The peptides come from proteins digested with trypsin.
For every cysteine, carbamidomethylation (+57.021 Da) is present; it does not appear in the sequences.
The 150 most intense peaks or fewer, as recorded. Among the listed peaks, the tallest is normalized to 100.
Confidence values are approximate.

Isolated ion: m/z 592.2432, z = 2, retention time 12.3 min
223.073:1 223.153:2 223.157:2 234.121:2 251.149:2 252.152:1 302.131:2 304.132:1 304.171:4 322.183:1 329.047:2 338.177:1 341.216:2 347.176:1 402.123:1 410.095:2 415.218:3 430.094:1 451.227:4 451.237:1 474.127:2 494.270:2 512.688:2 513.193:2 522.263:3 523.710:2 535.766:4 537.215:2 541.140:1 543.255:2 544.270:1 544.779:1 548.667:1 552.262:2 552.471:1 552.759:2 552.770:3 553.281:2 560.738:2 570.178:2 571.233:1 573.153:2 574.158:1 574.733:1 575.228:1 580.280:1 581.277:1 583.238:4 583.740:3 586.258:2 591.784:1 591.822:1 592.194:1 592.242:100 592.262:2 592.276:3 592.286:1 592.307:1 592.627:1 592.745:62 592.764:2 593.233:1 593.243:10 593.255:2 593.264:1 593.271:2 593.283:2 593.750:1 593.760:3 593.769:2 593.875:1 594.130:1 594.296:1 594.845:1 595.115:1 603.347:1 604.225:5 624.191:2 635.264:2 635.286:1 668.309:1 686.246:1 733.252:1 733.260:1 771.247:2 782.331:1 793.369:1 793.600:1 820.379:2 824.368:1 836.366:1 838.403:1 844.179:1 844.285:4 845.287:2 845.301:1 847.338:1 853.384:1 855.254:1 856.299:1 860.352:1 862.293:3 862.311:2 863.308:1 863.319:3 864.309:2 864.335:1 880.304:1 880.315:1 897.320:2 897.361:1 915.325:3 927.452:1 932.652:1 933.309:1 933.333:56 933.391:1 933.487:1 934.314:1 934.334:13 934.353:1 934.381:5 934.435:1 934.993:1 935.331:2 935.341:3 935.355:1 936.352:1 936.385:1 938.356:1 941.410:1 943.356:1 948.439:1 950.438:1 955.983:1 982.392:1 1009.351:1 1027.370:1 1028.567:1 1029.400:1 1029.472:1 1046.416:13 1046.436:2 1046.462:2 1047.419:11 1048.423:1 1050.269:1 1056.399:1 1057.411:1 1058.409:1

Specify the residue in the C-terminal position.
Arginine (R).

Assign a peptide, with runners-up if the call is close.
HLAEEY[Phospho]GER - near certain, 99%

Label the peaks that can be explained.
mz,ion
592.242,parent 2+
933.333,y7
1046.416,y8
1047.419,y8 M+1
451.227,b4
844.285,y6-H2O
304.171,b3-H2O
583.238,parent-H2O 2+
862.293,y6
583.740,parent-H2O 2+ M+1
915.325,y7-H2O
862.311,b7-H2O
845.287,y6-H2O M+1
573.153,int(AEEY[Phospho])
523.710,y8 2+
251.149,b2
223.157,a2
543.255,parent-H3PO4 2+
574.158,int(AEEY[Phospho]) M+1
733.252,y5
322.183,b3
1048.423,y8 M+2
880.315,b7
1009.351,b8
1029.400,y8-NH3
863.308,b7-H2O M+1

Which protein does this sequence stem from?
WD repeat-containing protein 44 (WDR44, Q5JSH3), residues 441 to 449.